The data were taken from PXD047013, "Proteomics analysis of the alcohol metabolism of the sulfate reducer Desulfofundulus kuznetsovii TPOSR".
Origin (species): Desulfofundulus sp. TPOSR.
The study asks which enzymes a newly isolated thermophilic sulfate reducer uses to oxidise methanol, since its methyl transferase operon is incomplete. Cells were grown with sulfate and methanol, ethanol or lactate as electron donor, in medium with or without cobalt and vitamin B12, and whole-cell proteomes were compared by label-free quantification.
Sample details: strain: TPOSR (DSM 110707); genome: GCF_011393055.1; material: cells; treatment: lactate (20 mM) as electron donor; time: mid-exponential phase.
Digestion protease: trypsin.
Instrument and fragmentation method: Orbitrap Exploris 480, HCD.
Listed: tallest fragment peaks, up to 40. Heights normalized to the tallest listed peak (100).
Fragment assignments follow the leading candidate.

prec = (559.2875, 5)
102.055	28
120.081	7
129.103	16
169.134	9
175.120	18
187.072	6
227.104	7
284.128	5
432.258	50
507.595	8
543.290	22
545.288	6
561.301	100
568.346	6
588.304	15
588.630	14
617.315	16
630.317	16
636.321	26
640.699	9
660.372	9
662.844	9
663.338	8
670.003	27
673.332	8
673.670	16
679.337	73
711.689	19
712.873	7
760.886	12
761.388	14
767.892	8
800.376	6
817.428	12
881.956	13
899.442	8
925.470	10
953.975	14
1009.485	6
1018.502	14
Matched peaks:
102.055 → imm E
175.120 → y1
187.072 → b2
227.104 → int EP
284.128 → int GEP
432.258 → y4
507.595 → b13^3
543.290 → y5-H2O
545.288 → b14^3
561.301 → y5
588.304 → b15^3
617.315 → b16^3
636.321 → b17^3
660.372 → y6
679.337 → b18^3
711.689 → b19^3
760.886 → b13^2
761.388 → b13^2 M+1
800.376 → b7
817.428 → b14^2
881.956 → b15^2
899.442 → b8
925.470 → b16^2
953.975 → b17^2
1018.502 → b18^2
Possible identities: {"ADAERAWVKLNEHLESGEPVEGTVR": 0.99}
Mods: none; Theoretical neutral mass: 2791.3889 Da; Precursor mass error: +4.4 ppm; Bond coverage: 13 of 24; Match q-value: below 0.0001; Source protein: 4-hydroxy-3-methylbut-2-enyl diphosphate reductase (ispH, A0A1M6HHQ0); Measured neutral mass: 2791.401 Da; Order taken from the database: A1-D2, A3-W7, K9-H13, G22-V24